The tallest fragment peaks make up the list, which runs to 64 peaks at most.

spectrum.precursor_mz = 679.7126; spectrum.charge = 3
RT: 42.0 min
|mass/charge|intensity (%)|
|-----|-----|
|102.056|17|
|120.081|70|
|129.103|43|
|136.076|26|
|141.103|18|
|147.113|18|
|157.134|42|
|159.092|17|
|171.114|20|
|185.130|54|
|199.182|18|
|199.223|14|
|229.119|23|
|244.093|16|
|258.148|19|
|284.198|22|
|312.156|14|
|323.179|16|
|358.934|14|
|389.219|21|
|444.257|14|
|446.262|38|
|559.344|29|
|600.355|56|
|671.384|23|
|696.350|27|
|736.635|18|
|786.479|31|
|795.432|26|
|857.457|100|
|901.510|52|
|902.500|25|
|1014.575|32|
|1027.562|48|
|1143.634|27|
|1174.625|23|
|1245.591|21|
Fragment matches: 147.113 y(1) +K, 446.262 y(4) +AVE, 559.344 y(5) +L, 786.479 y(7) +QV, 901.510 y(8) +D, 1014.575 y(9) +I, 1143.634 y(10) +E, 671.384 y(12) 2+ +VV, 185.130 b(2) +LA, 284.198 b(3) +V, 696.350 b(7), 795.432 b(8) +V, 129.103 y(1)-H2O, 258.148 y(2)-H2O, 157.134 a(2), 171.114 internal-AV, 229.119 internal-VE, 244.093 internal-DQ, 102.056 immonium E
Sequences that fit:
1. LAVEPGEVVEIDQVLAVEK - 0.99
Mods: none | Molecular formula: C91H153N21O31 | Theoretical neutral mass: 2036.1041 Da | Precursor mass error: +5.8 ppm | Explained intensity: 51% | Bonds covered: 11 of 18 | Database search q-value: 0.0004 | Protein: Large ribosomal subunit protein bL21 (rplU, A0A1M6FIA6) | Position in protein: 25-43 | Measured neutral mass: 2036.116 Da

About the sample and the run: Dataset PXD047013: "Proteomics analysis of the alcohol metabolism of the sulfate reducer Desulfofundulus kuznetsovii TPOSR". Sampled organism(s): Desulfofundulus sp. TPOSR. Experimental condition: strain: TPOSR (DSM 110707); genome: GCF_011393055.1; material: cells; treatment: lactate (20 mM) as electron donor; time: mid-exponential phase. Peptides were generated by digestion with trypsin. Fragmentation by HCD; spectra measured on Orbitrap Exploris 480.